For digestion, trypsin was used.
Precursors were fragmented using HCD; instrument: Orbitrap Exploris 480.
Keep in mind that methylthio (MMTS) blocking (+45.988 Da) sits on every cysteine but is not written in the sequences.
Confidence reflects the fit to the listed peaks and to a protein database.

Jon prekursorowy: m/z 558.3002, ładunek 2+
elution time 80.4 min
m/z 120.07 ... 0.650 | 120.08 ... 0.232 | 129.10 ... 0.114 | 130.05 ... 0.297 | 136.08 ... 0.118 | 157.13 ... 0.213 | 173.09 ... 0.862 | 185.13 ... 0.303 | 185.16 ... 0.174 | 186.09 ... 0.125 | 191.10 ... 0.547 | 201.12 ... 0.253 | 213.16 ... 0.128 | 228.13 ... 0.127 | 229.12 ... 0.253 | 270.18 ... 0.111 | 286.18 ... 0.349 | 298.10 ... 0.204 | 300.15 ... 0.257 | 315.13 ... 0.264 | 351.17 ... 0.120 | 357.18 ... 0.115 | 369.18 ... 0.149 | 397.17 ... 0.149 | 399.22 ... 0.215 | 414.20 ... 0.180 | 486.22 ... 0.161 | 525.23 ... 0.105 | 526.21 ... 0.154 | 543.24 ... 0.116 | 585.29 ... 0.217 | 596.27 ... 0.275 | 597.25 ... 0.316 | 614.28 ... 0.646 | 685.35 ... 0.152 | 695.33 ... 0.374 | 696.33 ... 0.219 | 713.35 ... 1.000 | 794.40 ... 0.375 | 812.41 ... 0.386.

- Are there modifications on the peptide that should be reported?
  No.

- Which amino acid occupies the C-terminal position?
  Threonine, written T.

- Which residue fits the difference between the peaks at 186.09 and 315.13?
  For a gap of 129.04, the match is glutamate (E), with residue mass 129.04.

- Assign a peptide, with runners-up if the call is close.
  QGEVEAVVIAT
Reliability: 99%
Close rivals: none in contention

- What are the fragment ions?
  b(7) 713.35, y(2)-H2O 173.09, y(1) 120.07, b(6) 614.28, y(2) 191.10, b(8) 812.41, b(8)-H2O 794.40, b(7)-H2O 695.33, y(3)-H2O 286.18, b(6)-NH3 597.25, int IA 185.13, b(6)-H2O 596.27, b(3) 315.13, int VEA 300.15, int EV-CO 201.12, int EV 229.12, int VEAV 399.22, int IA-CO 157.13, b(3)-NH3 298.10, b(4) 414.20, int VI-CO 185.16, b(5)-NH3 526.21, a(7) 685.35, b(4)-NH3 397.17, int VI 213.16, b(2) 186.09, b(5) 543.24, int AVV 270.18, b(5)-H2O 525.23

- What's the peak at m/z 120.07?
  That's y(1) at m/z 120.07, in other words the last residue (T), charge 1+.

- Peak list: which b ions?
  b2, b3, b4, b5, b6, b7 and b8.

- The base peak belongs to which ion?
  You are looking at b(7) at m/z 713.35, which corresponds to the first 7 residues (QGEVEAV), charge 1+.

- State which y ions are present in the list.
  y1 and y2.